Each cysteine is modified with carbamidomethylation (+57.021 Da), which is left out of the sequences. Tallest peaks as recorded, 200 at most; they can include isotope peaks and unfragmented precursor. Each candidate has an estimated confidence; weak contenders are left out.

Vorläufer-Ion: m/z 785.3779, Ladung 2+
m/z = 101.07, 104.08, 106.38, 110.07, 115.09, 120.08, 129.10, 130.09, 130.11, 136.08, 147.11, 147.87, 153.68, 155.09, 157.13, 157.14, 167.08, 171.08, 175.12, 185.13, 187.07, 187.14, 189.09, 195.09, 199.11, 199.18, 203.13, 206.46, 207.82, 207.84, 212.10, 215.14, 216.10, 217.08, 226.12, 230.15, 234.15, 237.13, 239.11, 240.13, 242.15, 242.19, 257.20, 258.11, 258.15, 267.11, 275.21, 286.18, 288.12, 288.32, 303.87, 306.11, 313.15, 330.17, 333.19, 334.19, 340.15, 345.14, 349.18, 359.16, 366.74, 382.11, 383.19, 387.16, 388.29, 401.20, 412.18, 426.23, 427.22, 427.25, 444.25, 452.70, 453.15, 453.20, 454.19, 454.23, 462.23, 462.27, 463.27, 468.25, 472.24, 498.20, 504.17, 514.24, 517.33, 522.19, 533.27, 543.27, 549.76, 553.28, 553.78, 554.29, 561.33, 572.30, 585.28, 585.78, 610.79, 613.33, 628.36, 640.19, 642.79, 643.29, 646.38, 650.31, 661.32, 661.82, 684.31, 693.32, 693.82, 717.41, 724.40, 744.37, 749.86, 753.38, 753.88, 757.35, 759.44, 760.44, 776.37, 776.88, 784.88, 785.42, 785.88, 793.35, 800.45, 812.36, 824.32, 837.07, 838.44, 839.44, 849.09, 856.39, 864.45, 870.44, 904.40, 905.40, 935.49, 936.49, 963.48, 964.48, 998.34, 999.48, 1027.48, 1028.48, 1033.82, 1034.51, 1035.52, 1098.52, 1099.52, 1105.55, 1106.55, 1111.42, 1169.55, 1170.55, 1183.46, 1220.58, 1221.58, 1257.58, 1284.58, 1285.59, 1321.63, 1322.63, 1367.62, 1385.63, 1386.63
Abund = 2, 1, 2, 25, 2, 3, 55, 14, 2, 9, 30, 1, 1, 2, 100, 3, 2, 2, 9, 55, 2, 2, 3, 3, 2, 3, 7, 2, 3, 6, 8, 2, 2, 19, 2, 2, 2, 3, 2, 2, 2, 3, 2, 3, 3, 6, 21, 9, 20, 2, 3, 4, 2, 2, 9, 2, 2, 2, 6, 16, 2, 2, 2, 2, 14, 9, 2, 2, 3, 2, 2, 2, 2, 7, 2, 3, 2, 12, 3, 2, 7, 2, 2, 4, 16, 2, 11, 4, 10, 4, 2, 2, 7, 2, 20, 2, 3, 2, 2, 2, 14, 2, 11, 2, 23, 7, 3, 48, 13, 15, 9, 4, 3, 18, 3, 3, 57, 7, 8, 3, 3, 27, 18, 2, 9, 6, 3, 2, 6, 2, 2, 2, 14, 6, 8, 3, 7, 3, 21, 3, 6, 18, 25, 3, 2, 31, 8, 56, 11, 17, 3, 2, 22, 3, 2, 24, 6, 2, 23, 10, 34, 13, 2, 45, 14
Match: AITDAAM[+31.9898]M[+15.9949]AEELKK
Conf.: probable
Runners-up: nothing close
Chemical formula: C64H112N16O25S2
Monoisotopic mass: 1568.7426 Da
Cleavages seen: 13 of 13
Precursor neutral mass: 1568.741 Da
Peak assignments: y1-H2O at 129.10 | y1-NH3 at 130.09 | y1-H2O 13C at 130.11 | y1 at 147.11 | a2 at 157.13 | b2 at 185.13 | int(DA) at 187.07 | int(IT-CO) at 187.14 | int(TD-CO) at 189.09 | int(IT) at 215.14 | int(TD) at 217.08 | int(LK) at 242.19 | y2-H2O at 257.20 | int(DAA) at 258.11 | y2 at 275.21 | b3 at 286.18 | int(TDA) at 288.12 | int(AAM[+31.9898]) at 306.11 | int(ITD) at 330.17 | int(TDAA) at 359.16 | int(AM[+31.9898]M[+15.9949]) at 382.11 | b4-H2O at 383.19 | y3 at 388.29 | b4 at 401.20 | a5 at 444.25 | int(AAM[+31.9898]M[+15.9949]) at 453.15 | b5-H2O at 454.23 | b5 at 472.24 | y8^2 at 514.24 | y4 at 517.33 | y9^2 at 549.76 | y10-CH4SO^2 at 553.28 | y10-CH4SO^2 13C at 553.78 | y10^2 at 585.28 | y10^2 13C at 585.78 | y11-CH4SO^2 at 610.79 | y5-H2O at 628.36 | y11^2 at 642.79 | y11^2 13C at 643.29 | y5 at 646.38 | y12-CH4SO^2 at 661.32 | y12-CH4SO^2 13C at 661.82 | y12-H2O^2 at 684.31 | y12^2 at 693.32 | y12^2 13C at 693.82 | y6 at 717.41 | y13^2 at 749.86 | prec-CH4SO^2 at 753.38 | prec-CH4SO^2 13C at 753.88 | prec-H2O^2 at 776.37 | prec-H2O^2 13C at 776.88 | y7-CH4SO at 800.45 | y7 at 864.45 | y8-CH4SO at 963.48 | y8-CH4SO 13C at 964.48 | y8 at 1027.48 | y8 13C at 1028.48 | y9-CH4SO at 1034.51 | y9-CH4SO 13C at 1035.52 | y9 at 1098.52 | y9 13C at 1099.52 | y10-CH4SO at 1105.55 | y10-CH4SO 13C at 1106.55 | y10 at 1169.55 | y10 13C at 1170.55 | y11-CH4SO at 1220.58 | y11-CH4SO 13C at 1221.58 | y11 at 1284.58 | y11 13C at 1285.59 | y12-CH4SO at 1321.63 | y12-CH4SO 13C at 1322.63 | y12-H2O at 1367.62 | y12 at 1385.63 | y12 13C at 1386.63

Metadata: Sample origin: Homo sapiens. Experimental condition: material: right atrium biopsy; clinical group: mitral valve regurgitation; fraction: 10. The proteins underwent trypsin digestion. Instrument: Q Exactive (fragmentation by HCD).